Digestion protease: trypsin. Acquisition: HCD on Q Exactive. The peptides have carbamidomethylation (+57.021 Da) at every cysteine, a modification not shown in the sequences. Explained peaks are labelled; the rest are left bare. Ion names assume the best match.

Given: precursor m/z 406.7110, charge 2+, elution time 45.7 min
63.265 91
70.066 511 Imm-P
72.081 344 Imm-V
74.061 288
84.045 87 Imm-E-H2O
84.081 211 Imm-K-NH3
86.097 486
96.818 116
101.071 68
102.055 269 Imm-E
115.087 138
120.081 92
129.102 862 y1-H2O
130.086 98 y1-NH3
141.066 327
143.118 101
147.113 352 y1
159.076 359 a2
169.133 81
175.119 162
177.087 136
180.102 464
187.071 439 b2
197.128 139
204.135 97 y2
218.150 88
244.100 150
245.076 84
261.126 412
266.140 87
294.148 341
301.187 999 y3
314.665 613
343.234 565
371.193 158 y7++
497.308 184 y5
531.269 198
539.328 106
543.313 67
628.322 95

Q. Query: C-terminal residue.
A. That is lysine (K).

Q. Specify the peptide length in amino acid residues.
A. A total of 8 residues.

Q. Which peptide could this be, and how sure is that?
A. ADEPVPGK (99%)

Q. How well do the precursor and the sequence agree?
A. Computed m/z 406.7111, giving -0.2 ppm error.

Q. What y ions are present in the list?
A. y1, y2, y3, y5 and y7.

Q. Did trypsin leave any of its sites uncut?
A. None.

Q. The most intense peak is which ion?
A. mz=301.187; ion=y3; description=the last 3 residues (PGK), charge 1+